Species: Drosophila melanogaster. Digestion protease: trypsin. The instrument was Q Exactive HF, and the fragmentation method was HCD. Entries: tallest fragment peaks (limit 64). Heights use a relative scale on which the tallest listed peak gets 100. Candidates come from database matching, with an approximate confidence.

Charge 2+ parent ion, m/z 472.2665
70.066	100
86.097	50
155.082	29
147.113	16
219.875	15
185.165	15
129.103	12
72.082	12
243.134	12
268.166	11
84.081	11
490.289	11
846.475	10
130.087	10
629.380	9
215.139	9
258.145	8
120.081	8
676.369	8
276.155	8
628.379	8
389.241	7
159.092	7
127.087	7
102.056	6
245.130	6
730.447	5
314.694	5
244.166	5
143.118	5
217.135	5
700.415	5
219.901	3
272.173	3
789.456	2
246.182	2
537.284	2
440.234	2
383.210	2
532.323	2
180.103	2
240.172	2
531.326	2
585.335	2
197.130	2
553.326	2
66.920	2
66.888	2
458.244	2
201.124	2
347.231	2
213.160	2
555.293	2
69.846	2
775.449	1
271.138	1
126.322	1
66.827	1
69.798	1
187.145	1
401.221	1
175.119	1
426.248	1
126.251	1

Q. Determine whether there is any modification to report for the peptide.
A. The answer is no.

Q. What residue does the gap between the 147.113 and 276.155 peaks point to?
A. The gap comes to 129.042. The residue that fits is glutamate (E), residue mass 129.043.

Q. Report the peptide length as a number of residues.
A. Length: 8 residues.

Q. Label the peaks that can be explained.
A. 147.113 is y1+ | 276.155 is y2+ | 389.241 is y3+ | 490.289 is y4+ | 676.369 is y5+ | 789.456 is y6+ | 846.475 is y7+ | 155.082 is b2+ | 268.166 is b3+ | 555.293 is b5+ | 129.103 is y1-H2O+ | 130.087 is y1-NH3+ | 258.145 is y2-H2O+ | 537.284 is b5-H2O+ | 127.087 is a2+ | 240.172 is a3+ | 187.145 is int(TL-CO) | 197.130 is int(TL-H2O) | 215.139 is int(TL) | 243.134 is int(LE) | 383.210 is int(LWT-H2O) | 401.221 is int(LWT) | 458.244 is int(GLWT) | 70.066 is Imm-P | 84.081 is Imm-K-NH3 | 86.097 is Imm-L/I | 102.056 is Imm-E | 159.092 is Imm-W

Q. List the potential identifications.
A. PGLWTLEK
Reliability: 0.99